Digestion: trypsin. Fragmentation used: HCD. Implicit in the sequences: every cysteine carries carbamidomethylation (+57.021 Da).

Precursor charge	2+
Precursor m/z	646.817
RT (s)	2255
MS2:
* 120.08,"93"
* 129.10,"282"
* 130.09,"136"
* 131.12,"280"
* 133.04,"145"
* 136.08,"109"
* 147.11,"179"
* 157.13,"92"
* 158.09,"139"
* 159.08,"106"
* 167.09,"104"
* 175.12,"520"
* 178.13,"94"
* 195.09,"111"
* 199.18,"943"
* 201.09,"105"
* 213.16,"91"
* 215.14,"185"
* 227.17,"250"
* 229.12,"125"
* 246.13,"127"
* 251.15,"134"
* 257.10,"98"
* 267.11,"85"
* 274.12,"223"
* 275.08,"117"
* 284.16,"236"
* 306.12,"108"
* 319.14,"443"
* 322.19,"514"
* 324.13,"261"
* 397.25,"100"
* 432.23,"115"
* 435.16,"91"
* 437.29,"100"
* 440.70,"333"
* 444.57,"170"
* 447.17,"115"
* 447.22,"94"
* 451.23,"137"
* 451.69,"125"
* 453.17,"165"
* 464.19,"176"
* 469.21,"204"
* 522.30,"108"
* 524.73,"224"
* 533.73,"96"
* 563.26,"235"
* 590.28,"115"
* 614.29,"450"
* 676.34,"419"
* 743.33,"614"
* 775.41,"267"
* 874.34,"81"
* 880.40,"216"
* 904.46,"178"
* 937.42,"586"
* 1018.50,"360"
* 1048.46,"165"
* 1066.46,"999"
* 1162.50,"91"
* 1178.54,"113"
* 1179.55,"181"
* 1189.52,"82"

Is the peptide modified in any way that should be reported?
Yes, modified as follows: deamidation on Q8.

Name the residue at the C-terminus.
R, arginine.

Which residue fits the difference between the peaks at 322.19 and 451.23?
For a gap of 129.04, the match is glutamine (Q) with deamidation, with residue mass 129.04.

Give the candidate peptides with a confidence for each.
1. LIEGHEYQ(+0.98)FR | 99%

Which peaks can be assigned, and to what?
{"F immonium": 120.08, "Y immonium": 136.08, "y1-NH3": 158.09, "int. GH-CO": 167.09, "y1": 175.12, "int. GH": 195.09, "a2": 199.18, "b2": 227.17, "int. HE": 267.11, "int. EGH-H2O": 306.12, "y2": 322.19, "int. EGH": 324.13, "y6 2+": 440.70, "y3": 451.23, "int. EGHE": 453.17, "y7 2+": 469.21, "y8-H2O 2+": 524.73, "y8 2+": 533.73, "y9 2+": 590.28, "y4": 614.29, "y5": 743.33, "y6": 880.40, "y7": 937.42, "y8-H2O": 1048.46, "y8": 1066.46, "y9": 1179.55}

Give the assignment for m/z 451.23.
m/z 451.23 = y3; the last 3 residues (QFR), charge 1+.

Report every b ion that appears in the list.
b2.

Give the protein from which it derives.
Titin (TTN, Q8WZ42), residues 20379 to 20388.

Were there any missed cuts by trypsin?
None were missed.